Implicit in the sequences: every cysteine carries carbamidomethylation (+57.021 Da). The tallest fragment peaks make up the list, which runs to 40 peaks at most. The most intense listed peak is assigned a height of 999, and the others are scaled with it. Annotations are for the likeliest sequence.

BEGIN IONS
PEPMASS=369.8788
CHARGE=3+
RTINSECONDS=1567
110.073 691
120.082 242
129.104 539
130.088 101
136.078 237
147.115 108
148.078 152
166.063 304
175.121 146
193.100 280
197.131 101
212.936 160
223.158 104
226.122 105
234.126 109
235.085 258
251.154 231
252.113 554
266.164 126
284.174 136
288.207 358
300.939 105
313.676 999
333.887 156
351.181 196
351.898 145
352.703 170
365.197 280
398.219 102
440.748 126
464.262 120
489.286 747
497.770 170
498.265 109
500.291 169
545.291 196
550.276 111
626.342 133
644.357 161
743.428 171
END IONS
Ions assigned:
m/z 147.115: y1 +K
m/z 284.174: y2 +H
m/z 398.219: y3 +N
m/z 545.291: y4 +F
m/z 644.357: y5 +V
m/z 743.428: y6 +V
m/z 440.748: y7^2 +H
m/z 497.770: y8^2 +N
m/z 365.197: b3 +INH
m/z 464.262: b4 +V
m/z 129.104: y1-18
m/z 130.088: y1-17
m/z 266.164: y2-18
m/z 351.181: int NHV
m/z 110.073: Imm-H
m/z 120.082: Imm-F
Sequences that fit: {"INHVVFNHK": 0.99}
Modifications: none
Formula: C51H78N16O12
Calculated mass: 1106.5985 Da
Mass error: +14.5 ppm
Explained intensity: 37%
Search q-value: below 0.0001
Observed mass: 1106.615 Da
Residues whose order the peaks leave open: none

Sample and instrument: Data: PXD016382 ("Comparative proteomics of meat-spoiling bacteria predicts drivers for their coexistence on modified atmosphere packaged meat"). Conditions of this sample: material: bacterial cells; medium: meat simulation medium; time: exponential growth phase. Protein digestion was performed with trypsin. Acquired on Q Exactive HF-X with HCD.